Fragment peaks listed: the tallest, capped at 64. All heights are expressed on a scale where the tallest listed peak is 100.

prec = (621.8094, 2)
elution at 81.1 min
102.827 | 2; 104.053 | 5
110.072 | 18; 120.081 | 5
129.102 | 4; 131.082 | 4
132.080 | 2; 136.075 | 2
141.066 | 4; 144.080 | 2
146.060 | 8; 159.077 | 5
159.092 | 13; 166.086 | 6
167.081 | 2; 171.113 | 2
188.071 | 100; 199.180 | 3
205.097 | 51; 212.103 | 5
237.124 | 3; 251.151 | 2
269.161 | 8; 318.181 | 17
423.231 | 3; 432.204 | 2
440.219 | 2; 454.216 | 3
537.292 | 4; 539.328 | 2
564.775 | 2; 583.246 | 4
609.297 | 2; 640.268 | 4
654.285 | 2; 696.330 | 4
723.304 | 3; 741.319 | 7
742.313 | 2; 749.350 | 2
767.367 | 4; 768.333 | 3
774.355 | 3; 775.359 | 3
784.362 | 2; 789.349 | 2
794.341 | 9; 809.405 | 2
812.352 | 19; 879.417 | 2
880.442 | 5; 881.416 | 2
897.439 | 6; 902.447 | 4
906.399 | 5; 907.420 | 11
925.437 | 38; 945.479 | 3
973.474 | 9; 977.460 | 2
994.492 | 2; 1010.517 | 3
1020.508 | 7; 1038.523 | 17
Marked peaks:
y_1 +W: 205.097
y_2 +L: 318.181
b_2 +GT: 159.077
b_7: 640.268
b_8 +T: 741.319
b_9 +A: 812.352
b_10 +L: 925.437
b_11 +L: 1038.523
b_2-H2O: 141.066
b_3-H2O: 212.103
b_8-H2O: 723.304
b_9-H2O: 794.341
b_10-H2O: 907.420
b_10-H2O^2+: 454.216
b_11-H2O: 1020.508
a_2: 131.082
a_9: 784.362
a_10: 897.439
imm H: 110.072
imm W: 159.092
Best candidate: GTASADHTALLW
Est. probability: 99%
Modifications: none; Formula: C55H83N15O18; Monoisotopic mass: 1241.6041 Da; Mass error: +0.2 ppm; Bonds covered: 6 of 11; Protein: WD repeat-containing protein 37 (WDR37, Q9Y2I8); Position in protein: 173-184; Taxon: Homo sapiens; Residues the ladder does not order: G1-T2, A3-H7

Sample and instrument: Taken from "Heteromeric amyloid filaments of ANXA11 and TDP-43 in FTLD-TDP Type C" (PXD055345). This one is from Homo sapiens. Recorded for this sample: material: prefrontal cortex, sarkosyl-insoluble filament extract; clinical group: FTLD-TDP type C; extract: sarkosyl-insoluble, chymotrypsin digest; fraction: 3. Digestion protease: chymotrypsin. The peptide ions were fragmented by HCD; the mass spectrometer was Q Exactive Plus.